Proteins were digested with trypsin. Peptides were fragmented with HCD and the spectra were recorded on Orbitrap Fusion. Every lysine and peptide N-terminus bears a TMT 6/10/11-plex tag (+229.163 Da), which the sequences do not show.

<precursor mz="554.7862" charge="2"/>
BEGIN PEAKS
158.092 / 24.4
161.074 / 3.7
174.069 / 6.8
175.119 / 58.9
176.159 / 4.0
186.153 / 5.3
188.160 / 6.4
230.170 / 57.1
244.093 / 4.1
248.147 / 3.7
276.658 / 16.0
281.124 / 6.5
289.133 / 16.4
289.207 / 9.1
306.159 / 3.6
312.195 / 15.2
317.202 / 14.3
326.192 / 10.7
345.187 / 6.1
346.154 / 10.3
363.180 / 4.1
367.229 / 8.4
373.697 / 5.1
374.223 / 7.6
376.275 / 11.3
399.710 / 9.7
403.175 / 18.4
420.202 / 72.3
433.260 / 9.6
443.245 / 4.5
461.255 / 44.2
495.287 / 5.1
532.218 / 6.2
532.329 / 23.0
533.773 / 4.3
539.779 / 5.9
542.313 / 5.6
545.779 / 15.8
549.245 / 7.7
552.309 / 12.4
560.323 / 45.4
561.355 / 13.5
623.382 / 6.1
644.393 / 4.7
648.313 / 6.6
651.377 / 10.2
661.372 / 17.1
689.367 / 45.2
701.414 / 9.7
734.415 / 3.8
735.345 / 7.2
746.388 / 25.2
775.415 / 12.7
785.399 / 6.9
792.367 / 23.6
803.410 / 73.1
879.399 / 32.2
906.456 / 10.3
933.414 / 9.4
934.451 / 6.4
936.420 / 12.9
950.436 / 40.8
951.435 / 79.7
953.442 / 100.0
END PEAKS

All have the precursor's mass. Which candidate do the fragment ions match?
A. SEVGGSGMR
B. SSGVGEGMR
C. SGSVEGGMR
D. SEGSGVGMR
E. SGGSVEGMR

C. Counting the matched b and y ions gives 8 for A, 12 for B, 16 for C, 8 for D and 10 for E.

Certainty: 0.99
Peak annotations: {"158.092": "y1-NH3", "175.119": "y1", "230.170": "tag ion", "244.093": "int. EGG", "289.133": "y2-NH3", "289.207": "a1", "306.159": "y2", "317.202": "b1", "346.154": "y3-NH3", "363.180": "y3", "374.223": "b2", "403.175": "y4-NH3", "420.202": "y4", "433.260": "a3", "443.245": "b3-H2O", "461.255": "b3", "532.218": "y5-NH3", "532.329": "a4", "542.313": "b4-H2O", "545.779": "parent-H2O^2+", "549.245": "y5", "560.323": "b4", "648.313": "y6", "661.372": "a5", "689.367": "b5", "735.345": "y7", "746.388": "b6", "775.415": "a7", "785.399": "b7-H2O", "792.367": "y8", "803.410": "b7", "906.456": "a8", "934.451": "b8"}